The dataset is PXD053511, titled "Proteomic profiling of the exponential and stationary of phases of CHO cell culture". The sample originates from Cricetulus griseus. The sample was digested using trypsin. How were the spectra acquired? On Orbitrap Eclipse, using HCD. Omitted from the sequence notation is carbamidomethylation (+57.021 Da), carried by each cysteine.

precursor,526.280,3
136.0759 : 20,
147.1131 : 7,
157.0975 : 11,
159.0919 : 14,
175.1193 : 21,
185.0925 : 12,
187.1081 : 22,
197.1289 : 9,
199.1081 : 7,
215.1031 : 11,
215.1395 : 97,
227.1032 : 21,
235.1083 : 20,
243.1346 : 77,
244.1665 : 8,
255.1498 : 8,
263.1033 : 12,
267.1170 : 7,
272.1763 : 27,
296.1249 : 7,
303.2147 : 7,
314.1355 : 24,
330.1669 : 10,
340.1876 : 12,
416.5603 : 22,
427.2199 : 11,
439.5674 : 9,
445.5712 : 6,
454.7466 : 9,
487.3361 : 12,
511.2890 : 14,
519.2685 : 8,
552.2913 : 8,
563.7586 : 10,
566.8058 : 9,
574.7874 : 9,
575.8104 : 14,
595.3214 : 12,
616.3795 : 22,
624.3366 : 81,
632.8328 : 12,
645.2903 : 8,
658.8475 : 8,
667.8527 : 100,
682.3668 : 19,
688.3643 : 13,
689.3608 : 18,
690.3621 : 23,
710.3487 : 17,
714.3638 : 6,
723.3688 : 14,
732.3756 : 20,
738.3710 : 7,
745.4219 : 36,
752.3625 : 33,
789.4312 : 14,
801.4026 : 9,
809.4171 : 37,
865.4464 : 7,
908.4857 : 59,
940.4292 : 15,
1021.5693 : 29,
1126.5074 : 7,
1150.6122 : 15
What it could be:
#1 LESPELYEEAIKR - 0.99
Matched intensity: 65%
Cleavages seen: 11 of 12
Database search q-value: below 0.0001
Precursor neutral mass: 1575.818 Da
Residues the ladder does not order: A10-I11
Peak assignments:
136.0759: imm(Y)
157.0975: internal SP-CO
175.1193: y1
185.0925: internal SP
199.1081: internal PE-CO
215.1395: a2
227.1032: internal PE
243.1346: b2
296.1249: internal ESP-H2O
303.2147: y2
314.1355: internal ESP
330.1669: b3
340.1876: internal PEL
416.5603: y10+++
427.2199: b4
445.5712: y11+++
454.7466: y7++
487.3361: y4
511.2890: y8++
566.8058: y9-H2O++
575.8104: y9++
616.3795: y5
624.3366: y10++
658.8475: y11-H2O++
667.8527: y11++
723.3688: y12-H2O++
732.3756: y12++
745.4219: y6
908.4857: y7
1021.5693: y8
1150.6122: y9